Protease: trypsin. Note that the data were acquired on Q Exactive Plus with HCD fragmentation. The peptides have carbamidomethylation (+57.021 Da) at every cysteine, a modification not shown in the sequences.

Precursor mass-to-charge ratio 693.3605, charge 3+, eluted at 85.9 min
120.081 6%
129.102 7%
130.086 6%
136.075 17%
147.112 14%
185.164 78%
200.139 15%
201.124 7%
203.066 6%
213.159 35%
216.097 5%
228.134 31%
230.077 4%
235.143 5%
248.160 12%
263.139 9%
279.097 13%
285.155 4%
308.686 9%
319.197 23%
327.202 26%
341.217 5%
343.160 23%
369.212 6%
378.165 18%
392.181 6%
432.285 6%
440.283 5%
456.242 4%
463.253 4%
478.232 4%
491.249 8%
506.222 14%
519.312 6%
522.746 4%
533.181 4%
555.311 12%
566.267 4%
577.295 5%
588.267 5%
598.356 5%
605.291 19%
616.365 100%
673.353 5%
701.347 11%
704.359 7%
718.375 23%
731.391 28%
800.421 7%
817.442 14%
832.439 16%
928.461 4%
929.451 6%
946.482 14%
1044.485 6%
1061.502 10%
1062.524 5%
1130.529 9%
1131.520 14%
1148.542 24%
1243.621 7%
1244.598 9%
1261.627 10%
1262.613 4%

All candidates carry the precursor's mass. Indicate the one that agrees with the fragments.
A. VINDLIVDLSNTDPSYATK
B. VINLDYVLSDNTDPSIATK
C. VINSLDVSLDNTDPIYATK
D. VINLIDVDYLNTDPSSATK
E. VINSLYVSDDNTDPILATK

Answer: B, VINLDYVLSDNTDPSIATK. Match counts for b and y ions: 7 for A, 19 for B, 5 for C, 6 for D and 6 for E.

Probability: 99%
What each peak is: 129.102 [y_1-H2O]; 130.086 [y_1-NH3]; 136.075 [Y immonium]; 147.112 [y_1]; 185.164 [a_2]; 200.139 [int IN-CO]; 201.124 [int LS]; 203.066 [int SD]; 213.159 [b_2]; 216.097 [int NT]; 228.134 [int IN]; 230.077 [int DN]; 235.143 [int YV-CO]; 248.160 [y_2]; 263.139 [int YV]; 279.097 [int DY]; 308.686 [y_6(2+)]; 319.197 [y_3]; 327.202 [b_3]; 341.217 [int INL]; 343.160 [int NLD]; 369.212 [int PSIA]; 378.165 [int DYV]; 392.181 [int LDY]; 432.285 [y_4]; 440.283 [b_4]; 456.242 [int INLD]; 463.253 [int YVLS]; 491.249 [int LDYV]; 506.222 [int NLDY]; 519.312 [y_5]; 522.746 [y_10-NH3(2+)]; 555.311 [b_5]; 598.356 [y_6-H2O]; 616.365 [y_6]; 701.347 [b_6-NH3]; 718.375 [b_6]; 731.391 [y_7]; 800.421 [b_7-NH3]; 817.442 [b_7]; 832.439 [y_8]; 929.451 [y_9-NH3]; 946.482 [y_9]; 1044.485 [y_10-NH3]; 1061.502 [y_10]; 1130.529 [y_11-H2O]; 1131.520 [y_11-NH3]; 1148.542 [y_11]; 1243.621 [y_12-H2O]; 1244.598 [y_12-NH3]; 1261.627 [y_12]